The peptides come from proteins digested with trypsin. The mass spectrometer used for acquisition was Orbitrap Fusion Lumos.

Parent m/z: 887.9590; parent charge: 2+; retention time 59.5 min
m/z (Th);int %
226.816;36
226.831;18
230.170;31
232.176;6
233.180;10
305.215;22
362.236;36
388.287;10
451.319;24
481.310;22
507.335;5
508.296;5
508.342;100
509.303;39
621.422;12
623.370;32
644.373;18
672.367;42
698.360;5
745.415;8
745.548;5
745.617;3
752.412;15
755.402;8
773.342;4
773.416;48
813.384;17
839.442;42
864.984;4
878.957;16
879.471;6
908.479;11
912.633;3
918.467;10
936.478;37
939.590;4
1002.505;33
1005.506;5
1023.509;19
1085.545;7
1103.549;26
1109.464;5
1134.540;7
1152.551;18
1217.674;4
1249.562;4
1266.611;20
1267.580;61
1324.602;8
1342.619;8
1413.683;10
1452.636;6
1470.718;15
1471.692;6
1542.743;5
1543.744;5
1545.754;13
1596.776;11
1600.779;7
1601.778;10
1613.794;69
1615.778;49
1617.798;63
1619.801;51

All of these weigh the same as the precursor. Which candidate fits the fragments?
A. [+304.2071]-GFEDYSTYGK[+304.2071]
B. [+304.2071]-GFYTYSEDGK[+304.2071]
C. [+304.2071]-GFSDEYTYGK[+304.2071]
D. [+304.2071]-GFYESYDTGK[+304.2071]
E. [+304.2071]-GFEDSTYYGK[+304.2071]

B fits best.

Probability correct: 99%
Identified fragments: 451.319 is y1; 508.342 is y2; 623.370 is y3; 752.412 is y4; 839.442 is y5; 1002.505 is y6; 1103.549 is y7; 1266.611 is y8; 1413.683 is y9; 362.236 is b1; 509.303 is b2; 672.367 is b3; 773.416 is b4; 936.478 is b5; 1023.509 is b6; 1152.551 is b7; 1267.580 is b8; 1324.602 is b9; 1085.545 is y7-H2O; 755.402 is b4-H2O; 918.467 is b5-H2O; 1005.506 is b6-H2O; 1134.540 is b7-H2O; 1249.562 is b8-H2O; 481.310 is a2; 644.373 is a3; 745.415 is a4; 908.479 is a5; 878.957 is precursor-H2O^2; 305.215 is tag ion